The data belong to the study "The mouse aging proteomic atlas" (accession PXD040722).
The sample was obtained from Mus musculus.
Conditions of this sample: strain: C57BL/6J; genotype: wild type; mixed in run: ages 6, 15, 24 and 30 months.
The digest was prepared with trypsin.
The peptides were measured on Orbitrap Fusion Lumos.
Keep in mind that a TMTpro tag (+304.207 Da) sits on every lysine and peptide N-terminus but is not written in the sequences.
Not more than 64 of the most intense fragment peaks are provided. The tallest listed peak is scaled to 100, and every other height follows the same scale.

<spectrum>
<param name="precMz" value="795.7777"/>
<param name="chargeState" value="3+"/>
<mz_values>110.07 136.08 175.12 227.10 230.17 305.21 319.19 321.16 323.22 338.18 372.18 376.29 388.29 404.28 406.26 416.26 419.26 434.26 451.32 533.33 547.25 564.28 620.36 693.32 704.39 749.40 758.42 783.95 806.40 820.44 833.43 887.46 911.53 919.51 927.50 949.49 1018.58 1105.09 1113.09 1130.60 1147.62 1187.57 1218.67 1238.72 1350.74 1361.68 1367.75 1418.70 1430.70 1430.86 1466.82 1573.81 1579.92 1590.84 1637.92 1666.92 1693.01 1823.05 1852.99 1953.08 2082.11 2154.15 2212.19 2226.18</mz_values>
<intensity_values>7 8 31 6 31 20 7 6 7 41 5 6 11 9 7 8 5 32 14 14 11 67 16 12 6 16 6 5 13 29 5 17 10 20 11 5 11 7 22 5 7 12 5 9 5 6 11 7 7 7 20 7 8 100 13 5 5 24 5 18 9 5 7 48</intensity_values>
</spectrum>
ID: EVSEAVVEKLEPEYR
How sure: 0.99
Competing matches: n/a
Theoretical neutral mass: 2384.3084 Da
Mass error: +1.2 ppm
Bond coverage: 13 of 14
Protein match: Basement membrane-specific heparan sulfate proteoglycan core protein (Hspg2, Q05793)
Location: 110-124
Protein's organism: Mus musculus
Measured neutral mass: 2384.311 Da
Order not shown by the fragments: P12-E13
What each peak is:
m/z 564.28: y4
m/z 338.18: y2
m/z 434.26: b1
m/z 175.12: y1
m/z 820.44: b5
m/z 919.51: b6
m/z 1466.82: y9
m/z 305.21: whole tag
m/z 749.40: b4
m/z 620.36: b3
m/z 533.33: b2
m/z 806.40: y6
m/z 693.32: y5
m/z 1367.75: y8
m/z 547.25: y4-NH3
m/z 1018.58: b7
m/z 911.53: b11^2+
m/z 1238.72: y7
m/z 1579.92: b9
m/z 136.08: immonium Y
m/z 1147.62: b8
m/z 406.26: a1
m/z 321.16: y2-NH3
m/z 227.10: internal EP
m/z 1693.01: b10
m/z 1852.99: y13